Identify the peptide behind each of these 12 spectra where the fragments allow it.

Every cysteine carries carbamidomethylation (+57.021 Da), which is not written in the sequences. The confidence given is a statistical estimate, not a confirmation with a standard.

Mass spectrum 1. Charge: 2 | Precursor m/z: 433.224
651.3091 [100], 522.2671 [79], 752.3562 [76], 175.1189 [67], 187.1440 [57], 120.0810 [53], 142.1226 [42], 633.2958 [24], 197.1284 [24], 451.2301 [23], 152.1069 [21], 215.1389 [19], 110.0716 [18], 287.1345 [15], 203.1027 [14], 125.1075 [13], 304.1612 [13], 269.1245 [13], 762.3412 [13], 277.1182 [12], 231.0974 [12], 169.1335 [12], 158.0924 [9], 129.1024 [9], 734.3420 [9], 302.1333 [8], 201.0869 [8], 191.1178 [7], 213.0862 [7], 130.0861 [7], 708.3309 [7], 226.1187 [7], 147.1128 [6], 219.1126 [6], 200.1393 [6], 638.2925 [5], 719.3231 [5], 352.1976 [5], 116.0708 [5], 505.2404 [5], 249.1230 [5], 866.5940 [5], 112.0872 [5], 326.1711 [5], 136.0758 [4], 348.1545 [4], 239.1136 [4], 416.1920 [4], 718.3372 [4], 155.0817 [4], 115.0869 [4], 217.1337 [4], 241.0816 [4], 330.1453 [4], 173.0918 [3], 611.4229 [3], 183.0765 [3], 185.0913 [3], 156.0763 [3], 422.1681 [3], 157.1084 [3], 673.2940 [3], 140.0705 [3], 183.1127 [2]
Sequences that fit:
1) LTEAFER [98%]
Mods: none
Chemical formula: C38H60N10O13
Bonds covered: 6 of 6
Ion assignments: 112.0872 immonium R-NH3 | 120.0810 immonium F | 157.1084 y1-H2O | 158.0924 y1-NH3 | 173.0918 internal-EA-CO | 175.1189 y1 | 183.0765 internal-EA-H2O | 187.1440 a2 | 191.1178 internal-AF-CO | 197.1284 b2-H2O | 201.0869 internal-EA | 203.1027 internal-TE-CO | 213.0862 internal-TE-H2O | 215.1389 b2 | 219.1126 internal-AF | 231.0974 internal-TE | 249.1230 internal-FE-CO | 277.1182 internal-FE | 287.1345 y2-NH3 | 302.1333 internal-TEA | 304.1612 y2 | 326.1711 b3-H2O | 330.1453 internal-EAF-H2O | 348.1545 internal-EAF | 451.2301 y3 | 505.2404 y4-NH3 | 522.2671 y4 | 633.2958 y5-H2O | 651.3091 y5 | 734.3420 y6-H2O | 752.3562 y6

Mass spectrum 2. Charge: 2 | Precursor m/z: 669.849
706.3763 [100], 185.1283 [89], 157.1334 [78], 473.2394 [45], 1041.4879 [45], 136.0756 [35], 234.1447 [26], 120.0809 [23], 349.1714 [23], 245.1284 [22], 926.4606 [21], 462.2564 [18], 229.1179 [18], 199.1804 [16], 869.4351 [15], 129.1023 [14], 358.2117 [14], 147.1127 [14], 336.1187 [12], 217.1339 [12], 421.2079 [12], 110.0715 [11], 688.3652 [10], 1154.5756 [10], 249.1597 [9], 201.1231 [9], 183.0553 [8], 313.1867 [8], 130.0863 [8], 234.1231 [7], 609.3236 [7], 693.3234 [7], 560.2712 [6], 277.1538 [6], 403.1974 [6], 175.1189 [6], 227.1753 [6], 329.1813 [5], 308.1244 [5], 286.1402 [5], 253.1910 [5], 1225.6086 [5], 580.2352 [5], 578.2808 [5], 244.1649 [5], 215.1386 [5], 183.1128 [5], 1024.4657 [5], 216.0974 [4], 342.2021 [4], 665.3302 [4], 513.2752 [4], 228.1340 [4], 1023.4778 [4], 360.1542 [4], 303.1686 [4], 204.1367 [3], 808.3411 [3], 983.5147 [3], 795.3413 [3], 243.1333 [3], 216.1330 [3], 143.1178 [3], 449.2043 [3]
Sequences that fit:
1) LDLNGNPIEEPK [35%]
2) KEAYSGVADAISK [15%]
Another sequence also explains some of the peaks.
Ion assignments, taking the likeliest candidate: 129.1023 y1-H2O | 130.0863 y1-NH3 | 147.1127 y1 | 201.1231 a2 | 229.1179 b2 | 244.1649 y2 | 342.2021 b3 | 1225.6086 y11

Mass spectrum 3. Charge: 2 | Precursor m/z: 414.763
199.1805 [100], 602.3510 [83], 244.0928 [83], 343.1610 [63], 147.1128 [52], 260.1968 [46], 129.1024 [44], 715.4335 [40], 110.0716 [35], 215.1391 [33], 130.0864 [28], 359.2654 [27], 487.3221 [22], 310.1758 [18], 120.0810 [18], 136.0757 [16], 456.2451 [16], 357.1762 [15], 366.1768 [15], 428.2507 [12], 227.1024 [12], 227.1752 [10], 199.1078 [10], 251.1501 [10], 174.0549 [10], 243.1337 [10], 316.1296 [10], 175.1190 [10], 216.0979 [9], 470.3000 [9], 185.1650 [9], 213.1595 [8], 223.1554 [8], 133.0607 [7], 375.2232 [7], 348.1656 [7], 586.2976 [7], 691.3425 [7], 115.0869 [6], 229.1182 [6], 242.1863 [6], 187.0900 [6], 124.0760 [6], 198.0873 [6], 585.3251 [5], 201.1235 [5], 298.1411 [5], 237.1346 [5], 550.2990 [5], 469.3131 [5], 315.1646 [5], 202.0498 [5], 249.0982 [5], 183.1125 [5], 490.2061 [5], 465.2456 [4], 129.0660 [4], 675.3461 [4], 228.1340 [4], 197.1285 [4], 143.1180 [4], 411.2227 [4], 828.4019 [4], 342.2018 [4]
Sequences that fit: unassigned

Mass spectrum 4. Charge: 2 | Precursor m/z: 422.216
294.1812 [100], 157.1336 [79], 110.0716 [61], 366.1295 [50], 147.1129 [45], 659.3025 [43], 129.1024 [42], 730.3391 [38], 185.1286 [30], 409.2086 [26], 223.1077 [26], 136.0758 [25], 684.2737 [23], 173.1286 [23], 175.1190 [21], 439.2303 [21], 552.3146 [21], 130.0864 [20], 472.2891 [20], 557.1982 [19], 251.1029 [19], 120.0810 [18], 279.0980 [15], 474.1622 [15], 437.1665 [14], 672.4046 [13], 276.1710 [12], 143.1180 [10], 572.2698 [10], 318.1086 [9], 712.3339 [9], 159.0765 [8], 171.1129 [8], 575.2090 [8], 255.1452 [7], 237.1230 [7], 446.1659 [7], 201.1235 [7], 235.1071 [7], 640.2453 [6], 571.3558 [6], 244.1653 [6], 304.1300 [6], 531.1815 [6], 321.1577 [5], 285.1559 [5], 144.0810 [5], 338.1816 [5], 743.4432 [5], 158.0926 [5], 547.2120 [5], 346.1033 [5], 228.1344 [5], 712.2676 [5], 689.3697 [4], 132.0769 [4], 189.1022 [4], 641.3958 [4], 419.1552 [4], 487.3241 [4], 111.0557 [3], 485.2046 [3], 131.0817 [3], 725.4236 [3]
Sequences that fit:
1) LASYDFK [98%]
Mods: none
Chemical formula: C40H58N8O12
Bonds covered: 6 of 6
Ion assignments: 120.0810 immonium F | 129.1024 y1-H2O | 130.0864 y1-NH3 | 131.0817 internal-AS-CO | 136.0758 immonium Y | 147.1129 y1 | 157.1336 a2 | 159.0765 internal-AS | 185.1286 b2 | 223.1077 internal-SY-CO | 244.1653 a3 | 251.1029 internal-SY | 276.1710 y2-H2O | 279.0980 internal-YD | 294.1812 y2 | 366.1295 internal-SYD | 409.2086 y3 | 437.1665 internal-ASYD | 572.2698 y4 | 659.3025 y5 | 712.3339 y6-H2O | 730.3391 y6

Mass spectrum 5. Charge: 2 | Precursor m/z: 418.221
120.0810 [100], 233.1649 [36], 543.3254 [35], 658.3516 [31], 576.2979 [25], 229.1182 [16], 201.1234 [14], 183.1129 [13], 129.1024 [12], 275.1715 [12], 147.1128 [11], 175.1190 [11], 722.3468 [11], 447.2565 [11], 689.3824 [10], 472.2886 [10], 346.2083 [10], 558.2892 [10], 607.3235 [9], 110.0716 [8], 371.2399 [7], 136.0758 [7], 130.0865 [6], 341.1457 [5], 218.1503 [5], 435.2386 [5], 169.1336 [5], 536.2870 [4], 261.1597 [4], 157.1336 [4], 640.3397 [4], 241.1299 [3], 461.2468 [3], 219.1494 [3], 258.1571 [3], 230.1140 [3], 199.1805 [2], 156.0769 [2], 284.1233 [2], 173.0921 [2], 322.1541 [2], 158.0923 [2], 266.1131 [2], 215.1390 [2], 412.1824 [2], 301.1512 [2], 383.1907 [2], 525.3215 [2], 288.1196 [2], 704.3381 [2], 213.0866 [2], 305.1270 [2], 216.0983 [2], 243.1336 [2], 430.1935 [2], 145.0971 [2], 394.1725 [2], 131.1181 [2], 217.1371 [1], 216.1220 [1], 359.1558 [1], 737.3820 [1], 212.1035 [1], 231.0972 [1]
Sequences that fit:
1) LDATIM[+15.9949]R [95%]
Mods: oxidation on M6
Chemical formula: C34H62N10O12S
Bonds covered: 6 of 6
Ion assignments: 158.0923 y1-NH3 | 175.1190 y1 | 201.1234 a2 | 229.1182 b2 | 258.1571 y2-CH4SO | 305.1270 y2-NH3 | 322.1541 y2 | 371.2399 y3-CH4SO | 383.1907 b4-H2O | 435.2386 y3 | 472.2886 y4-CH4SO | 536.2870 y4 | 543.3254 y5-CH4SO | 607.3235 y5 | 658.3516 y6-CH4SO | 704.3381 y6-H2O | 722.3468 y6

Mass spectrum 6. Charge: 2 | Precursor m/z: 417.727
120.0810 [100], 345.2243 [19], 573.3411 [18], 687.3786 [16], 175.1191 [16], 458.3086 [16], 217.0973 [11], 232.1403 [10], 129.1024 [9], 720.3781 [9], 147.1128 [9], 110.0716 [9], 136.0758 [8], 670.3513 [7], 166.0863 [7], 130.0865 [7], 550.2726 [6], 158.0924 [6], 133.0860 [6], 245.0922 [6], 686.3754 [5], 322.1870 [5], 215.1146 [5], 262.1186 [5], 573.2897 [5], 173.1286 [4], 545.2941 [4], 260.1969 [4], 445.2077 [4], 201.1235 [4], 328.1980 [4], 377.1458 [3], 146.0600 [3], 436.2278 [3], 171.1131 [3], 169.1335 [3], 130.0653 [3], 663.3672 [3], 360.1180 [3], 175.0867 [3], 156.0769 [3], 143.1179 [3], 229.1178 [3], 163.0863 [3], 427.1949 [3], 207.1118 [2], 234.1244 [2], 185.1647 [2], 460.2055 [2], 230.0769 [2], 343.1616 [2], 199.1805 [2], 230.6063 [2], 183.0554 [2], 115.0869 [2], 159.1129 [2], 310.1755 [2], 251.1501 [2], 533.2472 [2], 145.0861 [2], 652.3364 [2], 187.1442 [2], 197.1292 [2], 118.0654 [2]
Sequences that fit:
1) FNDILGR [45%]
2) FNDLLGR [45%]
Leucine and isoleucine cannot be told apart here.
Ion assignments, taking the likeliest candidate: 120.0810 immonium F | 143.1179 internal-LG-CO | 158.0924 y1-NH3 | 171.1131 internal-LG | 175.1191 y1 | 201.1235 internal-DI-CO | 215.1146 y2-NH3 | 229.1178 internal-DI | 230.0769 internal-ND | 232.1403 y2 | 234.1244 a2 | 245.0922 b2-NH3 | 262.1186 b2 | 328.1980 y3-NH3 | 343.1616 internal-NDI | 345.2243 y3 | 360.1180 b3-NH3 | 377.1458 b3 | 458.3086 y4 | 573.3411 y5 | 670.3513 y6-NH3 | 687.3786 y6

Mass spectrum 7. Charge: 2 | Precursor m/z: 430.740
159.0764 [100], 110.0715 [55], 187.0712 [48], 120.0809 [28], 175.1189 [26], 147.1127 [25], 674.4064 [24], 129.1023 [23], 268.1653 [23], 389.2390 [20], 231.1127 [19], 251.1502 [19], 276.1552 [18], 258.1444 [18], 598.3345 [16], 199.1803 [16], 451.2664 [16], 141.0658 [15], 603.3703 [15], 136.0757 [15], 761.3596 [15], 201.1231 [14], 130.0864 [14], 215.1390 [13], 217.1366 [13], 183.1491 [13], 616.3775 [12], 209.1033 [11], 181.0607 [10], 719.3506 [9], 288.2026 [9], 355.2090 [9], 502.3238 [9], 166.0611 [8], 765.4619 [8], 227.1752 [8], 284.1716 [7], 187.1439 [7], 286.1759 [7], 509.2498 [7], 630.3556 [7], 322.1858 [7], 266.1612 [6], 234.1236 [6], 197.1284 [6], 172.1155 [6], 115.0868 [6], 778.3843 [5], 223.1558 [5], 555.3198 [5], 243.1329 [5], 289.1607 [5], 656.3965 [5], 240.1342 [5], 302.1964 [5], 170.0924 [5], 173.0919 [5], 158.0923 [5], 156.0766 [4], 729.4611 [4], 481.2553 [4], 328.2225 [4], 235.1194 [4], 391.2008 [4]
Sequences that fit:
1) DAATLLEK [95%]
Mods: none
Chemical formula: C37H65N9O14
Bonds covered: 6 of 7
Ion assignments: 129.1023 y1-H2O | 130.0864 y1-NH3 | 147.1127 y1 | 159.0764 a2 | 187.0712 b2 | 258.1444 y2-H2O | 268.1653 internal-ATL-H2O | 276.1552 y2 | 286.1759 internal-ATL | 328.2225 internal-TLL | 389.2390 y3 | 502.3238 y4 | 603.3703 y5 | 656.3965 y6-H2O | 674.4064 y6

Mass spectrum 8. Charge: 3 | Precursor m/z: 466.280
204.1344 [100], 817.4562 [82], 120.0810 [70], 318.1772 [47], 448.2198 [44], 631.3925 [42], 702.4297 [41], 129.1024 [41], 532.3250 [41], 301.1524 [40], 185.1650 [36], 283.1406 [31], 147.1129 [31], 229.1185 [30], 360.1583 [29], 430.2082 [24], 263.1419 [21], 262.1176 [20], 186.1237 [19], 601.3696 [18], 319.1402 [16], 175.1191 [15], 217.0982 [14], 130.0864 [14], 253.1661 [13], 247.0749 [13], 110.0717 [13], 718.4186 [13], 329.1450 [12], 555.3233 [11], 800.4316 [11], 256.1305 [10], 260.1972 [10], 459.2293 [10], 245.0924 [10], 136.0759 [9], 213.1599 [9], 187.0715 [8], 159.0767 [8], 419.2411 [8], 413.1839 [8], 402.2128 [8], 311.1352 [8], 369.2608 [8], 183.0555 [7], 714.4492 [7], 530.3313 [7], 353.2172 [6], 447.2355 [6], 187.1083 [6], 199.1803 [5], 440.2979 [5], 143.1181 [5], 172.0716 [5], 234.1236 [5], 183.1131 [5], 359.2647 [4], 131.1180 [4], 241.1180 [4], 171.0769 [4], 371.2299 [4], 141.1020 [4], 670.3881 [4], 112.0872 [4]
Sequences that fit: unassigned

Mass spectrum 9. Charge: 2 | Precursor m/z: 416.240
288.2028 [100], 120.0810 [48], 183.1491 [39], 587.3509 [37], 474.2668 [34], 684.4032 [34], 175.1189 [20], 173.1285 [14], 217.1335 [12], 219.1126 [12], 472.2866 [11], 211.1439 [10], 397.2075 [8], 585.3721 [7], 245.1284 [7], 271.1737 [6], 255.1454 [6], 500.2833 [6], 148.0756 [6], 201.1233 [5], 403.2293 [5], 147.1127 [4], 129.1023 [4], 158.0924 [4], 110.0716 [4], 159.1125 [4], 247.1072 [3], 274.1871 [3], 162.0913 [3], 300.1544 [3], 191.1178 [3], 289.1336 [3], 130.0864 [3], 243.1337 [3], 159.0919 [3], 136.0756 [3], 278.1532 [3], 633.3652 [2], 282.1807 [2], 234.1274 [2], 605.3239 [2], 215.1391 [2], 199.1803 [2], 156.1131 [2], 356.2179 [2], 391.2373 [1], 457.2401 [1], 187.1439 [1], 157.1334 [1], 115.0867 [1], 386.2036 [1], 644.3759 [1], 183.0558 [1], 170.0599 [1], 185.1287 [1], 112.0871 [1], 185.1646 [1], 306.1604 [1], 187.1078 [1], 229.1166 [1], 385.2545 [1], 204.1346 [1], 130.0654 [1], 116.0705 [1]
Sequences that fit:
1) FPIADLR [95%]
Mods: none
Chemical formula: C39H62N10O10
Bonds covered: 6 of 6
Ion assignments: 112.0871 immonium R-NH3 | 120.0810 immonium F | 157.1334 internal-IA-CO | 158.0924 y1-NH3 | 175.1189 y1 | 183.1491 internal-PI-CO | 185.1287 internal-IA | 201.1233 internal-DL-CO | 211.1439 internal-PI | 217.1335 a2 | 229.1166 internal-DL | 245.1284 b2 | 271.1737 y2-NH3 | 282.1807 internal-PIA | 288.2028 y2 | 300.1544 internal-IAD | 386.2036 y3-NH3 | 397.2075 internal-PIAD | 403.2293 y3 | 457.2401 y4-NH3 | 474.2668 y4 | 587.3509 y5 | 684.4032 y6

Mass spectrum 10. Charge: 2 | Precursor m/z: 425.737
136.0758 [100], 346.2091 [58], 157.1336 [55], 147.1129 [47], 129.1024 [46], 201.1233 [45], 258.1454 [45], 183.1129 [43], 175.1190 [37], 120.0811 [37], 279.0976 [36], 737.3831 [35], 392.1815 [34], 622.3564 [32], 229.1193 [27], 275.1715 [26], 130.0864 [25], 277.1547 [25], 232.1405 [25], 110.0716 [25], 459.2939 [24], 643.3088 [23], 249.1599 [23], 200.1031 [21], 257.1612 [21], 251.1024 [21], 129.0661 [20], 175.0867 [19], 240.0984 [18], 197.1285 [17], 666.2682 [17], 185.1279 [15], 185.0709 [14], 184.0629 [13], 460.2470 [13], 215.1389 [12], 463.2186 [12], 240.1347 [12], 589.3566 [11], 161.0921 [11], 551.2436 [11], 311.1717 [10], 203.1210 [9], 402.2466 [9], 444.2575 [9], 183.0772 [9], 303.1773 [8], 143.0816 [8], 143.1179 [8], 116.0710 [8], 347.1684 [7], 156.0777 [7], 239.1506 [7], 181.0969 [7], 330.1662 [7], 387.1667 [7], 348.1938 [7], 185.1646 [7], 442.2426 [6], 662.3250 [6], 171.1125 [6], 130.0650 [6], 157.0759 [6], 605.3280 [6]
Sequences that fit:
1) LDYLAQK [95%]
Mods: none
Chemical formula: C39H63N9O12
Bonds covered: 6 of 6
Ion assignments: 129.1024 y1-H2O | 130.0864 y1-NH3 | 136.0758 immonium Y | 147.1129 y1 | 201.1233 a2 | 229.1193 b2 | 257.1612 y2-H2O | 258.1454 y2-NH3 | 275.1715 y2 | 346.2091 y3 | 348.1938 internal-YLA | 392.1815 b3 | 459.2939 y4 | 463.2186 internal-DYLA | 605.3280 y5-NH3 | 622.3564 y5 | 737.3831 y6

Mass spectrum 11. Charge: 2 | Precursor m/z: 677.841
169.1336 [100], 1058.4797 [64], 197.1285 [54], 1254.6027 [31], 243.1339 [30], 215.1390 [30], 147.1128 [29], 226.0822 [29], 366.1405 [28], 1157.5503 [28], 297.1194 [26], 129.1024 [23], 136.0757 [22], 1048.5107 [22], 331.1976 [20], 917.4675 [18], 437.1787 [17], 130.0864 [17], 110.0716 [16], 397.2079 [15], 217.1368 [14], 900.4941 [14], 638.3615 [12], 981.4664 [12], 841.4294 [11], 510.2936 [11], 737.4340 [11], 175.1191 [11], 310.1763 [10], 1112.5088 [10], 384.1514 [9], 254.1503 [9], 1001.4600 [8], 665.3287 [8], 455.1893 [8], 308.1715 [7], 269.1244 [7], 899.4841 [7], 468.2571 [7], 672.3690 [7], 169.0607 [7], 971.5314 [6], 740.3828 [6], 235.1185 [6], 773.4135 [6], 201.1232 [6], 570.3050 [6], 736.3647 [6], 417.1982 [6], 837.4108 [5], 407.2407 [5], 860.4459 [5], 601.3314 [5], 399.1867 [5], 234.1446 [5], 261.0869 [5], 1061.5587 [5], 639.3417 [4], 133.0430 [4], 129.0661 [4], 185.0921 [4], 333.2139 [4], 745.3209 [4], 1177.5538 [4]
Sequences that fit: unknown

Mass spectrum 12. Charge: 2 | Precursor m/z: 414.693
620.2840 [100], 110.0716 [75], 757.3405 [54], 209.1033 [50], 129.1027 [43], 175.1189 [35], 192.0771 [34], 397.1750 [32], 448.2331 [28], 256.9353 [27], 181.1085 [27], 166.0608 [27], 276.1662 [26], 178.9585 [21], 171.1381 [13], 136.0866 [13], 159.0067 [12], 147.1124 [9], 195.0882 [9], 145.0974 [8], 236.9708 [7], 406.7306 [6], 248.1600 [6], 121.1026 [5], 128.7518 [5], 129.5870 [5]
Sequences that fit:
1) AHGDCLR [70%]
Ion assignments: 110.0716 immonium H | 175.1189 y1 | 181.1085 a2 | 195.0882 internal-HG | 209.1033 b2 | 448.2331 y3 | 620.2840 y5 | 757.3405 y6

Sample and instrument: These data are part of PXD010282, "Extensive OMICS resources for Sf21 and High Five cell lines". Species listed for the study: Spodoptera frugiperda and Trichoplusia ni. The sample was digested using trypsin. These are deconvoluted peaks, so an ion of higher charge, the precursor included, can appear at its 1+ m/z.